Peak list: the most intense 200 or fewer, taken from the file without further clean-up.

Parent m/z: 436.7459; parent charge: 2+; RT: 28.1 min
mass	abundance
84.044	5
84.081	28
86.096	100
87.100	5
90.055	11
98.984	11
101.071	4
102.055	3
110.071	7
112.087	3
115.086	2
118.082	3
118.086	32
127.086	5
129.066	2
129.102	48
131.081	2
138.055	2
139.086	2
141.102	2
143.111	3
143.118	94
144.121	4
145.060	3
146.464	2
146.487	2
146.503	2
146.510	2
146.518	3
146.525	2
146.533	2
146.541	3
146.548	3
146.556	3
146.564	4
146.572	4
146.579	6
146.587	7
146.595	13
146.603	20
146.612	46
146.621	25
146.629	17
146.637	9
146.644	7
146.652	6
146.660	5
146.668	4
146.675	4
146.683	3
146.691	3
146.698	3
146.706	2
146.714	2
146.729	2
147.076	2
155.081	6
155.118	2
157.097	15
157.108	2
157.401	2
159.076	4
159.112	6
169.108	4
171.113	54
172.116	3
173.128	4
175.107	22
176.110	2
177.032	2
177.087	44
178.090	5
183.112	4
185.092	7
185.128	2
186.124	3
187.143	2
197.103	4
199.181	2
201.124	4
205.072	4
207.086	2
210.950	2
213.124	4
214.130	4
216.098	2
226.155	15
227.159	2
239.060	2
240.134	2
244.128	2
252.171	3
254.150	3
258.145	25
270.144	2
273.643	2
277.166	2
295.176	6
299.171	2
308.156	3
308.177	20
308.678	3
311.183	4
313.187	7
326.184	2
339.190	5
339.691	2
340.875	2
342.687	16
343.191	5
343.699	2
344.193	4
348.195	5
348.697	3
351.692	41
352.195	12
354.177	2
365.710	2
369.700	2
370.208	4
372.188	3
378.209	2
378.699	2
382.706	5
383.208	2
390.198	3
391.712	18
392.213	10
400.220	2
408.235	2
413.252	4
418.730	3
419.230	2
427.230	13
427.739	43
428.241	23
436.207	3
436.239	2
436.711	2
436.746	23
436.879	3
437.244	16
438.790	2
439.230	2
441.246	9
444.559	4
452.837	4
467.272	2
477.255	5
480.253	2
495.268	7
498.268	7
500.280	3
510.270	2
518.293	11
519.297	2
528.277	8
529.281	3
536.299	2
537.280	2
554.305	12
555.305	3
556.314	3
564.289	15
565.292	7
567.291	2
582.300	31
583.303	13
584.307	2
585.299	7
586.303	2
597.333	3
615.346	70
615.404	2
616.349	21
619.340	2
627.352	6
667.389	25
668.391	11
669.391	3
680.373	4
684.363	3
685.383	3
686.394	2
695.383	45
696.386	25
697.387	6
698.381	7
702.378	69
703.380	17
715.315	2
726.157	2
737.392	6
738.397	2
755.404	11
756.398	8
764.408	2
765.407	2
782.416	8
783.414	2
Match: GLSPKSGAGV
Conf.: 0.99
Modified residues: none; Elemental formula: C37H65N11O13; Error: +1.0 ppm; Intensity explained: 52%; Protein: Phospholipid phosphatase-related protein type 3 (PLPPR3, Q6T4P5); Position in protein: 506-515; Organism: Homo sapiens
Peak identities:
ion	m/z
imm. L/I	86.10
a2	143.12
y7	615.35
y8	702.38
b2	171.11
prec-H2O^2	427.74
y8^2	351.69
y1	118.09
imm. K-NH3	84.08
b3	258.15
prec^2	436.75
prec-H2O^2 M+1	428.24
y2	175.11
y7 M+1	616.35
y7^2	308.18
y8 M+1	703.38
y8-H2O^2	342.69
prec^2 M+1	437.24
internal PK	226.16
y2-H2O	157.10
y8^2 M+1	352.20
b9	755.40
y6	518.29
internal PKSGA	441.25
internal SPK	313.19
internal PKSGAG	498.27
internal SP	185.09
b8	698.38
internal SPK-H2O	295.18
b7	627.35
b9-H2O	737.39
imm. L/I M+1	87.10
y8-H2O^2 M+1	343.19
a2 M+1	144.12
internal LS-CO	173.13
b8-H2O	680.37
internal GA-CO	101.07
internal LS	201.12
internal LS-H2O	183.11
internal KSGA	344.19
internal PKSG	370.21
y5	390.20
internal SG	145.06
b2 M+1	172.12
y5-H2O	372.19
y7^2 M+1	308.68
y8-H2O	684.36
y6-H2O	500.28
y7-H2O	597.33
y6 M+1	519.30
y7-H2O^2	299.17
y2 M+1	176.11
b9-H2O M+1	738.40
internal SGA	216.10
b3-H2O	240.13
b9^2	378.21
internal GA	129.07
internal PK M+1	227.16
internal SPKS	400.22
y9^2	408.24

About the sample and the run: organism=Homo sapiens. The sample: run type: fraction series; strain: SK-N-MC expressing HLA-A*02:01; material: cells; health: Ewing sarcoma; treatment: interferon gamma; dose: 100 IU/mL; time: 24 h; extract: HLA class I peptides (bb7.2 immunoprecipitation); fraction: 10. Digestion: none; peptides measured without protease treatment. Fragmentation by HCD; spectra measured on Orbitrap Fusion.